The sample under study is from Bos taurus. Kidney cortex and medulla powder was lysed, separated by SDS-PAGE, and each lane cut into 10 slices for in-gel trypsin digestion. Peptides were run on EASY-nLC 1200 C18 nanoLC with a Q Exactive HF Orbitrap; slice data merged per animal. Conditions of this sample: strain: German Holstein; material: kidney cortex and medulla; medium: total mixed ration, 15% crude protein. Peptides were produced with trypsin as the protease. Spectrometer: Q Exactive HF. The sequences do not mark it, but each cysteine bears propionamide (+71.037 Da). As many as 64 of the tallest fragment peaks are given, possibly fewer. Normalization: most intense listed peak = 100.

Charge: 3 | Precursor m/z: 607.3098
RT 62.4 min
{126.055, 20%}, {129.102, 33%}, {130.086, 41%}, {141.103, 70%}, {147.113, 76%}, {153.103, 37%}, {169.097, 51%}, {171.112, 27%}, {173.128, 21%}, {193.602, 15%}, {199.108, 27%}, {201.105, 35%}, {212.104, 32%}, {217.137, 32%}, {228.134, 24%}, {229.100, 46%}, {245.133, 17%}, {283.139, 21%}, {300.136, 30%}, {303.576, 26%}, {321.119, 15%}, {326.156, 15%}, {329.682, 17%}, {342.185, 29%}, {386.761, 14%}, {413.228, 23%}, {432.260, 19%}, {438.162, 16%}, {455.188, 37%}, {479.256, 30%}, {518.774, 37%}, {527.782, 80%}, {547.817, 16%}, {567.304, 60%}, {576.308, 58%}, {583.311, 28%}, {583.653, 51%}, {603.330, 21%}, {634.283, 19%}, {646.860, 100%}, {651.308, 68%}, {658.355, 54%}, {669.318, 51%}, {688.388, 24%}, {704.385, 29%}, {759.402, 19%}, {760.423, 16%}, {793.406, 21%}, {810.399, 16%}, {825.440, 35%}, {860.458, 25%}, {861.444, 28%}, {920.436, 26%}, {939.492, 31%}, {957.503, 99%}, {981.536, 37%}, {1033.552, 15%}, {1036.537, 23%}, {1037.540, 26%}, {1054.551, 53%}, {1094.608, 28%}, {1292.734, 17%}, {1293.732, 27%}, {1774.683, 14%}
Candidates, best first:
* DGPNALTPPPTTPEWVK (prob. 99%)
Molecular formula: C83H126N20O26; Calculated monoisotopic mass: 1818.9152 Da; Precursor mass error: -4.2 ppm; Bonds covered: 9 of 16; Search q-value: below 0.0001
Peak labels:
{126.055, 20%} = unassigned, {129.102, 33%} = y1-H2O, {130.086, 41%} = y1-NH3, {141.103, 70%} = unassigned, {147.113, 76%} = y1, {153.103, 37%} = unassigned, {169.097, 51%} = unassigned, {171.112, 27%} = TP-CO internal, {173.128, 21%} = unassigned, {193.602, 15%} = unassigned, {199.108, 27%} = TP internal, {201.105, 35%} = unassigned, {212.104, 32%} = PN internal, {217.137, 32%} = unassigned, {228.134, 24%} = unassigned, {229.100, 46%} = unassigned, {245.133, 17%} = unassigned, {283.139, 21%} = PNA internal, {300.136, 30%} = unassigned, {303.576, 26%} = unassigned, {321.119, 15%} = unassigned, {326.156, 15%} = unassigned, {329.682, 17%} = y5(2+), {342.185, 29%} = unassigned, {386.761, 14%} = unassigned, {413.228, 23%} = unassigned, {432.260, 19%} = y3, {438.162, 16%} = b5-NH3, {455.188, 37%} = b5, {479.256, 30%} = y8(2+), {518.774, 37%} = y9-H2O(2+), {527.782, 80%} = y9(2+), {547.817, 16%} = unassigned, {567.304, 60%} = y10-H2O(2+), {576.308, 58%} = y10(2+), {583.311, 28%} = unassigned, {583.653, 51%} = unassigned, {603.330, 21%} = unassigned, {634.283, 19%} = unassigned, {646.860, 100%} = unassigned, {651.308, 68%} = b7-H2O, {658.355, 54%} = y5, {669.318, 51%} = b7, {688.388, 24%} = unassigned, {704.385, 29%} = unassigned, {759.402, 19%} = y6, {760.423, 16%} = unassigned, {793.406, 21%} = unassigned, {810.399, 16%} = unassigned, {825.440, 35%} = unassigned, {860.458, 25%} = y7, {861.444, 28%} = unassigned, {920.436, 26%} = unassigned, {939.492, 31%} = y8-H2O, {957.503, 99%} = y8, {981.536, 37%} = unassigned, {1033.552, 15%} = unassigned, {1036.537, 23%} = y9-H2O, {1037.540, 26%} = y9-H2O M+1, {1054.551, 53%} = y9, {1094.608, 28%} = unassigned, {1292.734, 17%} = unassigned, {1293.732, 27%} = unassigned, {1774.683, 14%} = unassigned
Apparently also in the isolation window: APMLNPTLGVHEADLLK, charge 3, m/z 607.00; its peaks: b2 169.097, b3 300.136, y6 688.388, y7 825.440, y9 981.536